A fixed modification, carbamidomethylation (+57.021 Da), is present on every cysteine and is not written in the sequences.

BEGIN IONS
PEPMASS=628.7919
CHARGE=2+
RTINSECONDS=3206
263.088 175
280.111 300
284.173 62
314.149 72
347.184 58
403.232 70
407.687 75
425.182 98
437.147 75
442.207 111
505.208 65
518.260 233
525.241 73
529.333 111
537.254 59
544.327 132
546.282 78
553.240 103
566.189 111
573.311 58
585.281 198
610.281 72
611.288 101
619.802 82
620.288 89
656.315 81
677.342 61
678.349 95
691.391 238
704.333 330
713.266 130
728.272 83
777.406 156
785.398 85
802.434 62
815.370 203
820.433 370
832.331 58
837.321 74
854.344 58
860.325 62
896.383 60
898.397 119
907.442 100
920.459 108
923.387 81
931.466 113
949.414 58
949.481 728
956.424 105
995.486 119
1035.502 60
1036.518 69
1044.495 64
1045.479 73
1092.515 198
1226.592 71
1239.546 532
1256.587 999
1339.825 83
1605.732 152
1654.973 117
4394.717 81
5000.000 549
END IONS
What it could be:
* CFEEFFIHK - almost certain
PTMs: only the fixed ones | Theoretical neutral mass: 1255.5696 Da | Intensity explained: 27% | Bonds covered: 6 of 8 | Observed mass: 1255.569 Da | Residues the ladder does not order: C1-F2, H8-K9
What each peak is:
280.11	a(2)
284.17	y(2)
437.15	b(3)
544.33	y(4)
566.19	b(4)
620.29	precursor-NH3^2+
691.39	y(5)
713.27	b(5)
802.43	y(6)-H2O
820.43	y(6)
832.33	a(6)
860.33	b(6)
931.47	y(7)-H2O
949.48	y(7)

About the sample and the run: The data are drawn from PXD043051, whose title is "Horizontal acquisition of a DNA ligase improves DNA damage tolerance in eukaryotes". This sample is of Adineta vaga origin. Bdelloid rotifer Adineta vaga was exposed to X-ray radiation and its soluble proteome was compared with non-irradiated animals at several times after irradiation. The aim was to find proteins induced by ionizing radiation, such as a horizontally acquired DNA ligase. Sample details: material: whole animal soluble protein extract. Proteins were digested with trypsin. The instrument was timsTOF Pro.